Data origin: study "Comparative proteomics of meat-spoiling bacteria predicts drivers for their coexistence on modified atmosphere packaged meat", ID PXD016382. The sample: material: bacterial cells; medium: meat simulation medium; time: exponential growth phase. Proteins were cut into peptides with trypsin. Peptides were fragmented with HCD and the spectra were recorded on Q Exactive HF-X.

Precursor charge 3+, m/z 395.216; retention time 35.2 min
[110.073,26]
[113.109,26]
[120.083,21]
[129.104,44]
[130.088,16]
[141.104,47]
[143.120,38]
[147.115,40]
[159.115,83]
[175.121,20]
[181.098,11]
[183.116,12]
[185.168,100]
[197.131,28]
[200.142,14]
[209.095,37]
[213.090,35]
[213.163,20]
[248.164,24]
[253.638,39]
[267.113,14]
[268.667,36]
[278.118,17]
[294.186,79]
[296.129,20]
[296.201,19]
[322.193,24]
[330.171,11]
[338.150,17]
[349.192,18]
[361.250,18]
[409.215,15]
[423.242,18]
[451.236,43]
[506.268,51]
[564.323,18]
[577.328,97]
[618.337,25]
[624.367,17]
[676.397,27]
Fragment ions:
ion	m/z
y1 +K	147.115
y2 +F	294.186
y3 +D	409.215
y4 +P	506.268
y4 2+	253.638
b3 +LAH	322.193
b4 +E	451.236
b5 +I	564.323
y1-H2O	129.104
y1-NH3	130.088
a4	423.242
int AHE	338.150
immonium H	110.073
immonium F	120.083
Ranking:
* LAHEINPDFK (prob. 99%)
PTMs: none | Chemical formula: C54H82N14O16 | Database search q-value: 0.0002 | Neutral mass: 1182.626 Da | Order taken from the database: L1-H3